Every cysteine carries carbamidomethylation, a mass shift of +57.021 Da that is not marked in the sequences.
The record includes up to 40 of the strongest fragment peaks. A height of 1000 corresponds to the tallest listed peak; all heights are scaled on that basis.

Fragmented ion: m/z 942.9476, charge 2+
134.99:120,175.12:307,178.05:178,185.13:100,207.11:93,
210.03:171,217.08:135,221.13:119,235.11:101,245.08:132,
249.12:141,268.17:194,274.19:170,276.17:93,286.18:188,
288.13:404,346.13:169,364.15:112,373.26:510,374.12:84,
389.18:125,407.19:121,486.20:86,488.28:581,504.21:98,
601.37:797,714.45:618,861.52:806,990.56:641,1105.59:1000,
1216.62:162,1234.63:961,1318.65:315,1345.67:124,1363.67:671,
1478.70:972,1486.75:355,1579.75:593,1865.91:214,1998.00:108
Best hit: ASFTDEEDEFILDVVR (confidence 99%)
Mods: none
Chemical formula: C83H125N19O31
Matched intensity: 82%
Bonds covered: 13 of 15
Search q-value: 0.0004
Species: Saccharomyces cerevisiae
Measured neutral mass: 1883.881 Da
Stretches of unproven order: A1-F3
Fragment assignments: 1105.59 y9 | 1478.70 y12 | 1234.63 y10 | 861.52 y7 | 601.37 y5 | 1363.67 y11 | 990.56 y8 | 714.45 y6 | 1579.75 y13 | 488.28 y4 | 373.26 y3 | 288.13 b3-H2O | 175.12 y1 | 274.19 y2 | 1216.62 y10-H2O | 249.12 int. FT | 217.08 int. TD | 245.08 int. DE | 389.18 b4-H2O | 1345.67 y11-H2O | 407.19 b4 | 221.13 int. FT-CO | 364.15 int. FTD | 235.11 int. SF | 504.21 b5-H2O | 207.11 int. SF-CO | 374.12 int. DEE

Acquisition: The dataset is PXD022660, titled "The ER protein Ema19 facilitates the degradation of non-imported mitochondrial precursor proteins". The study covers Chlamydomonas reinhardtii and Saccharomyces cerevisiae. The study asks how the ER membrane protein Ema19 affects the fate of mitochondrial precursor proteins that fail to be imported in yeast. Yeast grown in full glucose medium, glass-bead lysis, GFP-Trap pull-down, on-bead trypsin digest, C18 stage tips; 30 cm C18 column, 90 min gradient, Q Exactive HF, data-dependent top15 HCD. Experimental condition: material: cell lysate; medium: full medium with 2% glucose; extract: GFP-Trap co-immunoprecipitation, on-bead tryptic digest. Protein digestion was performed with trypsin. Run on Q Exactive HF. The software merged each recognised isotope cluster into one peak at charge 1.